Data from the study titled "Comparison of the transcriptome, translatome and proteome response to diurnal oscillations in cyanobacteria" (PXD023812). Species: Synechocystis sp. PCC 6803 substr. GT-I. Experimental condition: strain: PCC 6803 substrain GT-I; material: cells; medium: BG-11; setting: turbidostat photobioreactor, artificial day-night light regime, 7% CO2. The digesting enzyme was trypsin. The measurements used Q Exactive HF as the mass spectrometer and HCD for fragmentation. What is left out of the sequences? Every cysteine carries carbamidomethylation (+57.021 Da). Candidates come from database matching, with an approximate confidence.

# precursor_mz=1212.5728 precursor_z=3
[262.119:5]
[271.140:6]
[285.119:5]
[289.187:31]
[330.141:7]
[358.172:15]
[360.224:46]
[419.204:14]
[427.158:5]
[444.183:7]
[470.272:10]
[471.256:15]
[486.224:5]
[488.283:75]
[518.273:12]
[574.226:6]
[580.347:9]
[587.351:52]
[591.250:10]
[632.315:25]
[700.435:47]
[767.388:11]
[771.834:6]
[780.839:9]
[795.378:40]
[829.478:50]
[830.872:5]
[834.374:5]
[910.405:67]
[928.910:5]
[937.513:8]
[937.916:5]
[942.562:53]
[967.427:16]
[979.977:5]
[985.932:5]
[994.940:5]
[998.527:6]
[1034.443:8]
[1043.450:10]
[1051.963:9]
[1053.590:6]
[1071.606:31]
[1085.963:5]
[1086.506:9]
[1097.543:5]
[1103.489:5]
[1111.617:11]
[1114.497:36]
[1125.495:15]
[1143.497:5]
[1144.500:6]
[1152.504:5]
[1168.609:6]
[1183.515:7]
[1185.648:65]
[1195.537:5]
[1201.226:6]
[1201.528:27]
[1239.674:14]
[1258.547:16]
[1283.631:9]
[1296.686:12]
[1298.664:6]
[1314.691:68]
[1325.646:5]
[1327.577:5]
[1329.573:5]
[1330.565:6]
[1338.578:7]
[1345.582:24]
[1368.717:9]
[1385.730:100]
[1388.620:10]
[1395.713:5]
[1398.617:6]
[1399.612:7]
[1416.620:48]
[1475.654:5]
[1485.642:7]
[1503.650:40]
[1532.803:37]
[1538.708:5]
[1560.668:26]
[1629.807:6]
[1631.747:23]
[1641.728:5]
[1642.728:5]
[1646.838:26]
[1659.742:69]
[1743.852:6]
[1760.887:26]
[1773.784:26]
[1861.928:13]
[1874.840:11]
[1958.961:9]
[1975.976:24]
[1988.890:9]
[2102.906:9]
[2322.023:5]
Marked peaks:
int(NF): 262.119
int(GVN): 271.140
y3: 289.187
int(NTN): 330.141
int(SGVN): 358.172
y4: 360.224
b3: 419.204
int(NTNN): 444.183
y5-17: 471.256
y5: 488.283
b4: 518.273
y6: 587.351
b5: 632.315
y7: 700.435
a6: 767.388
b15-18^2: 771.834
b15^2: 780.839
b6: 795.378
y8: 829.478
b7: 910.405
b18-18^2: 928.910
b18^2: 937.916
y9: 942.562
b8: 967.427
y18-17^2: 979.977
b19-18^2: 985.932
b19^2: 994.940
b20-17^2: 1043.450
b20^2: 1051.963
y10-18: 1053.590
y10: 1071.606
a9: 1086.506
b9: 1114.497
b21^2: 1125.495
b22-17^2: 1152.504
b10-18: 1183.515
y11: 1185.648
b10: 1201.528
b11: 1258.547
y12-18: 1296.686
y12: 1314.691
y26-18^2: 1325.646
b12-18: 1327.577
b25-17^2: 1338.578
b12: 1345.582
y13: 1385.730
a13: 1388.620
b13-18: 1398.617
b13-18 iso1: 1399.612
b13: 1416.620
a14: 1475.654
b14-18: 1485.642
b14: 1503.650
y14: 1532.803
b15: 1560.668
y15-17: 1629.807
a16: 1631.747
b16-18: 1641.728
b16-17: 1642.728
y15: 1646.838
b16: 1659.742
y16-17: 1743.852
y16: 1760.887
b17: 1773.784
y17: 1861.928
b18: 1874.840
y18-17: 1958.961
y18: 1975.976
b19: 1988.890
b20: 2102.906
Candidates:
1) FDRVNYN(deam)GFSGSASGVNTNNFAENELELVQAAAK with an M+1 precursor - 90%
PTMs: deamidation on N7
Chemical formula: C157H236N44O56
Calculated monoisotopic mass: 3633.6972 Da
Matched intensity: 89%
Species: Synechocystis sp.